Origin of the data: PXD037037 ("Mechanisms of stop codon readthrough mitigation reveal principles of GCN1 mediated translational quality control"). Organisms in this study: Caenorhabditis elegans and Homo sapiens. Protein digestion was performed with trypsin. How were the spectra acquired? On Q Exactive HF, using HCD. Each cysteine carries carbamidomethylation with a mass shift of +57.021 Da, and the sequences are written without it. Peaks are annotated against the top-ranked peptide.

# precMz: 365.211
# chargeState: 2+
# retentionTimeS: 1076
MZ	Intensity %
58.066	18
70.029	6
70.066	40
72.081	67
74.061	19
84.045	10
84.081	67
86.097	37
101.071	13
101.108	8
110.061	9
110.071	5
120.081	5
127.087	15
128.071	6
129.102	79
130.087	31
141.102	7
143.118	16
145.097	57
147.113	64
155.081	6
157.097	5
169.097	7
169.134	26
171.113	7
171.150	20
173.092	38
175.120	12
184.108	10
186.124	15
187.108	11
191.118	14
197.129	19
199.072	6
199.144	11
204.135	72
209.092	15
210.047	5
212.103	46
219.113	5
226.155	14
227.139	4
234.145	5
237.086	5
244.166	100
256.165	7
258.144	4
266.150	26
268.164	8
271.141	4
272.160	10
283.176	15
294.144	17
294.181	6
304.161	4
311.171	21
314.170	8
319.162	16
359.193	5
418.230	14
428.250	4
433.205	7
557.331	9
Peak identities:
147.113,y1
244.166,y2
359.193,y3
557.331,y5
173.092,b2
272.160,b3
129.102,y1-H2O
130.087,y1-NH3
226.155,y2-H2O
227.139,y2-NH3
155.081,b2-H2O
74.061,a1
145.097,a2
314.170,int. VVD
70.066,Imm-P
72.081,Imm-V
84.081,Imm-K-NH3
101.108,Imm-K
Candidates:
1) TAVVDPK - 98%
Mods: none
Elemental formula: C32H56N8O11
Explained intensity: 50%
Protein match: COP9/Signalosome and eIF3 complex-shared subunit 1 (cif-1, Q94261)
Residues: 218-224
Species: Caenorhabditis elegans
Residues whose order the peaks leave open: T1-A2